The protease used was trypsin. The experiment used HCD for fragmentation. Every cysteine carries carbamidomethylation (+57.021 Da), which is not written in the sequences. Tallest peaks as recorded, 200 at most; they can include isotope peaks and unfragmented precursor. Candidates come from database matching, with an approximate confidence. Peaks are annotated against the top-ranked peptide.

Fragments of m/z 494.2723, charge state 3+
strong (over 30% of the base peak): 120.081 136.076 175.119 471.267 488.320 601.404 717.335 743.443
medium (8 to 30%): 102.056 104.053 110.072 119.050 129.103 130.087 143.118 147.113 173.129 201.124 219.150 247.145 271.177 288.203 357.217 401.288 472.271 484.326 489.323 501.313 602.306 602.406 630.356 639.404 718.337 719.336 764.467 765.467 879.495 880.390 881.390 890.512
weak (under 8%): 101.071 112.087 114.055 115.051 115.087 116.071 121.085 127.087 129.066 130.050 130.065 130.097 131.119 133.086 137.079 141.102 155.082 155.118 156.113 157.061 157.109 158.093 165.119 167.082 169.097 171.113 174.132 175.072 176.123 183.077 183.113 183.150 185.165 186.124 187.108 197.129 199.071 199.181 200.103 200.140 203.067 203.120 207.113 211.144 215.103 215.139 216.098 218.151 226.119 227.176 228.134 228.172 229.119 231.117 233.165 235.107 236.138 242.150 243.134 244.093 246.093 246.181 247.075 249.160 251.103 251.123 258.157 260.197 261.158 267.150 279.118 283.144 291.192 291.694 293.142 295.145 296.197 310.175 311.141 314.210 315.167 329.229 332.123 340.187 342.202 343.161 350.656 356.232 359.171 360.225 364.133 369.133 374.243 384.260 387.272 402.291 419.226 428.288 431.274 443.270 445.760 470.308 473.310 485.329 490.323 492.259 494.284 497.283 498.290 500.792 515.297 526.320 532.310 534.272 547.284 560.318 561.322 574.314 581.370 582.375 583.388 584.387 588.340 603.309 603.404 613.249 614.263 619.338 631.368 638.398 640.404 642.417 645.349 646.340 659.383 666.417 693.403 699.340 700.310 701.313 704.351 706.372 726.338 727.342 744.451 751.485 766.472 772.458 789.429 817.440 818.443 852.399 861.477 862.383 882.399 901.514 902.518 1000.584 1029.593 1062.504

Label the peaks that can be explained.
104.053 (imm(M)) | 112.087 (imm(R-NH3)) | 136.076 (imm(Y)) | 137.079 (imm(Y) isotope) | 157.109 (y1-H2O) | 158.093 (y1-NH3) | 173.129 (internal TV-CO) | 174.132 (internal TV-CO isotope) | 175.119 (y1) | 176.123 (y1 isotope) | 183.113 (internal TV-H2O) | 199.181 (internal LL-CO) | 201.124 (internal TV) | 227.176 (internal LL) | 236.138 (b4++) | 246.093 (internal NM) | 247.075 (internal MD) | 258.157 (b2) | 271.177 (y2-NH3) | 288.203 (y2) | 293.142 (b5-NH3++) | 296.197 (internal LSL-H2O) | 314.210 (internal LSL) | 315.167 (internal TVN) | 329.229 (a3) | 350.656 (b6-NH3++) | 359.171 (b6++) | 384.260 (y3-NH3) | 401.288 (y3) | 402.291 (y3 isotope) | 443.270 (a4) | 470.308 (y4-H2O) | 471.267 (b4) | 472.271 (b4 isotope) | 488.320 (y4) | 489.323 (y4 isotope) | 490.323 (y4 2nd isotope) | 574.314 (a5) | 583.388 (y5-H2O) | 601.404 (y5) | 602.306 (b5) | 602.406 (y5 isotope) | 603.309 (b5 isotope) | 603.404 (y5 2nd isotope) | 700.310 (b6-NH3) | 701.313 (b6-NH3 isotope) | 717.335 (b6) | 718.337 (b6 isotope) | 719.336 (b6 2nd isotope) | 764.467 (y6) | 765.467 (y6 isotope) | 766.472 (y6 2nd isotope) | 861.477 (y7-H2O) | 862.383 (b7-H2O) | 879.495 (y7) | 1062.504 (b9-H2O)

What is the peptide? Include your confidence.
RTVNMDYLSLLR [near certain]

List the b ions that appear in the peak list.
b2, b4, b5 and b6.

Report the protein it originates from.
Replication factor C subunit 1 (RFC1, P35251), residues 992 to 1003.

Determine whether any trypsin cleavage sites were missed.
The peptide has 1, after R1.

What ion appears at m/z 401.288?
m/z 401.288 is assigned as y3, that is, the last 3 residues (LLR), charge 1+.